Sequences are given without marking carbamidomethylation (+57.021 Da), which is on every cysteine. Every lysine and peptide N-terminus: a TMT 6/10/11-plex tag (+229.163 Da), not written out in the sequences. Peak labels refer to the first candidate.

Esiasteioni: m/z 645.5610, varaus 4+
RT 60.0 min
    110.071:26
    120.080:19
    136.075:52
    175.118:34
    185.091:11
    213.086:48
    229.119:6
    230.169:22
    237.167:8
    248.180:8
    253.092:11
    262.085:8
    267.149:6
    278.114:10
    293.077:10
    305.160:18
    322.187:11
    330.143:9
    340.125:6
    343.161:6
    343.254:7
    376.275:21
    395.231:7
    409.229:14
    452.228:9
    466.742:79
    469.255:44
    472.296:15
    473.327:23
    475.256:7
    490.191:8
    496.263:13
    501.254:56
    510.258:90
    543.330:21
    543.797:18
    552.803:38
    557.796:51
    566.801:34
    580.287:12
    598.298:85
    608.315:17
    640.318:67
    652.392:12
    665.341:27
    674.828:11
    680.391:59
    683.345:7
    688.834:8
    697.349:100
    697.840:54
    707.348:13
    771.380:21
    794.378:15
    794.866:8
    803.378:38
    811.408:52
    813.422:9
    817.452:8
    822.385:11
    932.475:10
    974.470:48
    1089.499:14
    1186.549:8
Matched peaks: 510.258 -> b7++, 598.298 -> y4, 466.742 -> b6++, 640.318 -> b9++, 680.391 -> b4, 501.254 -> b7-H2O++, 136.075 -> imm Y, 811.408 -> y6, 557.796 -> b8-H2O++, 974.470 -> y7, 213.086 -> internal PD, 469.255 -> y3, 803.378 -> b12++, 175.118 -> y1, 566.801 -> b8++, 110.071 -> imm H, 230.169 -> whole tag, 543.330 -> b3, 120.080 -> imm F, 305.160 -> y2-NH3, 472.296 -> b2, 794.378 -> y6-NH3, 1089.499 -> y8, 409.229 -> b5++, 580.287 -> y4-H2O, 652.392 -> a4, 322.187 -> y2, 185.091 -> internal PD-CO, 253.092 -> internal HD, 932.475 -> b6, 278.114 -> internal YN, 452.228 -> y3-NH3, 817.452 -> b5, 490.191 -> internal NPDY, 262.085 -> internal M[Oxidation]N, 794.866 -> b12-NH3++, 1186.549 -> y9, 343.254 -> b1, 343.161 -> internal NVE, 340.125 -> internal HDS, 229.119 -> internal VE
Sequence: IEAHHDSIM[Oxidation]NPDYNVEFFR [confident]
Theoretical neutral mass: 2578.2114 Da
Bond coverage: 17 of 18
Source protein: SUMO-activating enzyme subunit 2 (Uba2, Q9Z1F9)
Neutral mass: 2578.215 Da
Cleavage: one end was not made by the enzyme

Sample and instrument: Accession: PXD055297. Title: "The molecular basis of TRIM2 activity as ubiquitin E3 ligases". The study covers Homo sapiens and Mus musculus. Experimental condition: method: TMT isobaric labelling, high pH reversed-phase fractionation, nanoLC-MS/MS DDA; fraction: fraction 10. Protease: trypsin. Fragmentation method: HCD.